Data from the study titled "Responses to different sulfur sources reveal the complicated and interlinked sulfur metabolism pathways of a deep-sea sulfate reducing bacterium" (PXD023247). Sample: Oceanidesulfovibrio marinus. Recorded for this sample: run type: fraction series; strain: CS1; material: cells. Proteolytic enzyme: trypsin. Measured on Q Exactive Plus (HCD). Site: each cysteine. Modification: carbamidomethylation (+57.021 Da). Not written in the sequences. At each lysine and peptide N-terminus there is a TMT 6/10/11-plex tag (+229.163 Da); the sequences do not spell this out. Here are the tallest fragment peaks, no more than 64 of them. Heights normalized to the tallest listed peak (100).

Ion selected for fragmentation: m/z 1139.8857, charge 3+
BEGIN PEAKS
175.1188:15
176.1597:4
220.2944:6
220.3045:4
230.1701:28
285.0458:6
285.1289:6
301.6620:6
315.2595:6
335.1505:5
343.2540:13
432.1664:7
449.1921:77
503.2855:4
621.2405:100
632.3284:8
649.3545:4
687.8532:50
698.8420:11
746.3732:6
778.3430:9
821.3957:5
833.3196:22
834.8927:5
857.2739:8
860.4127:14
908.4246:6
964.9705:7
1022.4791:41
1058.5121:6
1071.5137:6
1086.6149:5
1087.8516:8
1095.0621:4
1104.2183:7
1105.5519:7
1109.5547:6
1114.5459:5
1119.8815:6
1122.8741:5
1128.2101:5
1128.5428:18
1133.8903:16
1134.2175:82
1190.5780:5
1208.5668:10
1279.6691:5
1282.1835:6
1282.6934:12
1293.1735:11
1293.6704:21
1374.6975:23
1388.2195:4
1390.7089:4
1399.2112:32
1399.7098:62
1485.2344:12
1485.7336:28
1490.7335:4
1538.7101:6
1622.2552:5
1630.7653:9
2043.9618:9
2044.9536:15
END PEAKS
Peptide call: none found